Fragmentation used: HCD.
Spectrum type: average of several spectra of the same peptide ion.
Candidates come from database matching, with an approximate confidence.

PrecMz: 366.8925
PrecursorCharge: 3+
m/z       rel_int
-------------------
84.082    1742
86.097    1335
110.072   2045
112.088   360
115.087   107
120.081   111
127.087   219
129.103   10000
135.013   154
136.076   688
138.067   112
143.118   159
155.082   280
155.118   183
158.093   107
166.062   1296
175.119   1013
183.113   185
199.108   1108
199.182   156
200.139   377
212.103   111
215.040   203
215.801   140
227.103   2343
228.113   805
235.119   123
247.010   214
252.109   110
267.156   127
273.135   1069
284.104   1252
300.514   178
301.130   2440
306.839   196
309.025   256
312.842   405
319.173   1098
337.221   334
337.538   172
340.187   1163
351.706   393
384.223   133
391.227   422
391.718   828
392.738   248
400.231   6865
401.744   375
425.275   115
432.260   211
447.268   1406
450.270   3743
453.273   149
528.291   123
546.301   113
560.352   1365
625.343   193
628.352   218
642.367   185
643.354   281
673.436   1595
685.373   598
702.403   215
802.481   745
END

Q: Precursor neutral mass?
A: It comes to 1097.656 Da, via (m/z − 1.00728) × 3.

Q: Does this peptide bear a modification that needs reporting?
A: The answer is no.

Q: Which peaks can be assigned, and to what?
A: y1 +R (175.119); y3 +GS (319.173); y4 +K (447.268); y5 +I (560.352); y6 +I (673.436); y6^2 (337.221); y7 +E (802.481); y7^2 (401.744); y8^2 +P (450.270); y8^3 (300.514); b2 +AK (200.139); y1-17 (158.093); y7-18^2 (392.738); b2-17 (183.113); internal PEI (340.187); internal PEII (453.273); K-17 immonium (84.082); L/I immonium (86.097); R-17 immonium (112.088)

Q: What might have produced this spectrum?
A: AKPEIIKGSR
Confidence: very strong, 99%
Alternative assignments: none